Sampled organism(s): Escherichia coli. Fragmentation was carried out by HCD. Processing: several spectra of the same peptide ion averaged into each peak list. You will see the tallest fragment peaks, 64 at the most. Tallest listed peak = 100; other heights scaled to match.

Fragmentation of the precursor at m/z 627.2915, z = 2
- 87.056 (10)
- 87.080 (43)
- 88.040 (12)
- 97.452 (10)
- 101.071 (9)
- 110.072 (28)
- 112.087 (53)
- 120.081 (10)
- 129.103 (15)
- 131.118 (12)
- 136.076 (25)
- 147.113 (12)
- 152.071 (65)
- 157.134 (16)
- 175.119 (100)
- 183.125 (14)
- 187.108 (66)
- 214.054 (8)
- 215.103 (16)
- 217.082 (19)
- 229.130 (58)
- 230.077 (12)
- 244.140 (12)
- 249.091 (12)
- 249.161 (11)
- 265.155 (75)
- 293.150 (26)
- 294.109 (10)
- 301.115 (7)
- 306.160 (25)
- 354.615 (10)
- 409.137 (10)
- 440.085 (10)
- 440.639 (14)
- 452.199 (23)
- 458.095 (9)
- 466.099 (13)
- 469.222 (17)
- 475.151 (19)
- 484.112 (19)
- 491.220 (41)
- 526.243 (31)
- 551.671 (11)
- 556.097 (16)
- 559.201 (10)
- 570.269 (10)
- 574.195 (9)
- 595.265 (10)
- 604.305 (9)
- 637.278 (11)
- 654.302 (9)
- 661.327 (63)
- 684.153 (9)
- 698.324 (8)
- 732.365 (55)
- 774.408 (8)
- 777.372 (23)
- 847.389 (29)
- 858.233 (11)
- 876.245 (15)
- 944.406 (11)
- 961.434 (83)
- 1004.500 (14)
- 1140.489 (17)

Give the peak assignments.
- y1, 175.119
- y9, 961.434
- a2, 265.155
- y6, 661.327
- y7, 732.365
- immonium R-NH3, 112.087
- y4, 491.220
- y8, 847.389
- b2, 293.150
- immonium Y, 136.076
- y10, 1140.489
- immonium D, 88.040
- y9-NH3, 944.406
- int Y[Oxidation]ND, 409.137
- immonium N, 87.056
- y5, 604.305
- int NDA, 301.115

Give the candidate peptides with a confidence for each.
LY[Oxidation]NDAGISNDR 0.99

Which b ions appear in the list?
b2.

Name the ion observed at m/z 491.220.
The ion y4 accounts for m/z 491.220: the last 4 residues (SNDR), charge 1+.

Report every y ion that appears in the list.
y1, y4, y5, y6, y7, y8, y9 and y10.

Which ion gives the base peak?
m/z 175.119 is assigned as y1, that is, the last residue (R), charge 1+.